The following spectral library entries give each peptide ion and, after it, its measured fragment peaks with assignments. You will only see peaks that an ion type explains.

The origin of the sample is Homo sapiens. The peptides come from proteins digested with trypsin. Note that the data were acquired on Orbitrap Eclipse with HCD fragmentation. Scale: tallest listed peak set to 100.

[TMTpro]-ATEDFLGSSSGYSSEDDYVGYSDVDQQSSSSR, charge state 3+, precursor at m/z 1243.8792
```text
(120.081;18) imm. F
(136.075;57) imm. Y
(157.060;12) int. SS-H2O
(175.071;9) int. SS
(175.119;17) y1
(193.097;21) int. GY-CO
(217.081;9) int. SE
(221.092;9) int. GY
(244.092;9) int. DQ
(251.102;10) int. YS
(262.150;8) y2
(376.251;36) b1
(436.215;18) y4
(477.299;13) b2
(523.247;25) y5
(606.342;22) b3
(651.302;10) y6
(721.368;100) b4
(779.364;50) y7
(840.443;12) a5
(868.436;77) b5
(894.390;25) y8
(953.525;9) a6
(981.519;38) b6
(993.460;26) y9
(1038.542;17) b7
(1108.485;13) y10
(1125.575;12) b8
(1195.515;28) y11
(1358.583;8) y12
(1415.603;45) y13
```
How sure: almost certain, 99%

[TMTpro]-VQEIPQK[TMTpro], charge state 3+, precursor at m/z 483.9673
```text
(198.123;4) int. PQ-CO
(226.118;7) int. PQ
(281.679;5) y2-NH3(2+)
(305.213;12) cleaved tag
(330.205;11) y3-NH3(2+)
(338.718;34) y3(2+)
(376.286;10) a1
(404.281;43) b1
(451.318;48) y1
(504.345;3) a2
(532.339;42) b2
(561.366;3) y2-H2O
(562.350;12) y2-NH3
(579.376;24) y2
(633.386;21) a3
(661.381;100) b3
(676.428;53) y3
(746.470;5) a4
(774.465;10) b4
```
How sure: almost certain, 99%

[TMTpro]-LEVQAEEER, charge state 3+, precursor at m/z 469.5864
```text
(158.092;7) y1-NH3
(173.092;4) int. AE-CO
(175.119;20) y1
(183.076;2) int. AE-H2O
(201.087;6) int. AE
(228.134;3) int. VQ
(241.082;6) int. EE-H2O
(259.092;4) int. EE
(287.135;4) y2-NH3
(304.161;24) y2
(305.214;14) cleaved tag
(372.169;6) y6-H2O(2+)
(390.303;14) a1
(415.193;3) y3-H2O
(416.177;2) y3-NH3
(418.298;50) b1
(433.204;15) y3
(519.345;13) a2
(544.235;6) y4-H2O
(547.340;100) b2
(562.246;16) y4
(618.413;5) a3
(633.283;39) y5
(646.409;16) b3
(743.331;3) y6-H2O
(744.315;19) y6-NH3
(761.340;11) y6
(774.467;3) b4
```
How sure: almost certain, 99%

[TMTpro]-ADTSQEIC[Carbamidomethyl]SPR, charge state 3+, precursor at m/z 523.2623
```text
(175.118;15) y1
(255.145;40) y2-NH3
(272.171;25) y2
(305.214;11) cleaved tag
(342.177;11) y3-NH3
(348.256;7) a1
(359.203;30) y3
(376.251;40) b1
(436.208;8) y7-H2O(2+)
(491.278;87) b2
(502.208;7) y4-NH3
(519.234;100) y4
(564.330;8) a3
(574.315;32) b3-H2O
(592.326;46) b3
(632.318;71) y5
(651.364;8) a4
(661.347;31) b4-H2O
(679.358;30) b4
(743.350;8) y6-H2O
(761.360;61) y6
(807.415;16) b5
(872.392;19) y7-NH3
(889.419;20) y7
(936.459;17) b6
```
How sure: almost certain, 99%